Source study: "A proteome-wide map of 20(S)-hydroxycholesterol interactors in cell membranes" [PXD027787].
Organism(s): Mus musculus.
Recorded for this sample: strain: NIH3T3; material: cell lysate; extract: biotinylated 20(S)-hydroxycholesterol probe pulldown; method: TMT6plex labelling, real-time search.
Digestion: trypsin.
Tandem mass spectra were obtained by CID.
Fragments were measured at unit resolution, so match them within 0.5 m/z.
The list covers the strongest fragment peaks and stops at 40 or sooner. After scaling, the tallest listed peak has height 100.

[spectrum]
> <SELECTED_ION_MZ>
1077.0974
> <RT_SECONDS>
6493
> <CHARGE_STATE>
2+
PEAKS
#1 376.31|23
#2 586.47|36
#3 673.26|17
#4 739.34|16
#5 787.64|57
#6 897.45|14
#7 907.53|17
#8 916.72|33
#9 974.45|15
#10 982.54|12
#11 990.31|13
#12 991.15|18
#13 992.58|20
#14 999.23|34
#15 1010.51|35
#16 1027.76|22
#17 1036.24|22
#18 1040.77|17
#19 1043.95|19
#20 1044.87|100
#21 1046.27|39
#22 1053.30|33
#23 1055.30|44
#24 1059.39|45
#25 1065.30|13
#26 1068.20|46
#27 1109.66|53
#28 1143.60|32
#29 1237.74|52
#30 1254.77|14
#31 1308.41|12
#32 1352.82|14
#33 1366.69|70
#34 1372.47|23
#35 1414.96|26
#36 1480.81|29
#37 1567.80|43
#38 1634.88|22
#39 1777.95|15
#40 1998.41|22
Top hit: [TMT6plex]-TSTGYGTLVQEGGSPIK[TMT6plex]
Probability: 99%
Other possibilities: nothing close
Calculated mass: 2152.1781 Da; Precursor error: +1.0 ppm; Bonds covered: 10 of 16; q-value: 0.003; Species: Mus musculus; Precursor neutral mass: 2152.180 Da; Stretches of unproven order: T1-T3, G4-Y5, G6-T7, P15-I16
Fragment assignments: 1044.87 -> y8 | 1366.69 -> b11 | 787.64 -> y6 | 1109.66 -> b9 | 1237.74 -> b10 | 1068.20 -> prec-H2O^2 | 1567.80 -> b14 | 586.47 -> y3 | 1010.51 -> b8 | 916.72 -> y7 | 1143.60 -> y9 | 1480.81 -> b13 | 1414.96 -> y12 | 376.31 -> y1 | 1634.88 -> y14 | 1027.76 -> y8-NH3 | 992.58 -> b8-H2O | 673.26 -> y4 | 739.34 -> b5 | 1777.95 -> b16 | 897.45 -> b7 | 982.54 -> a8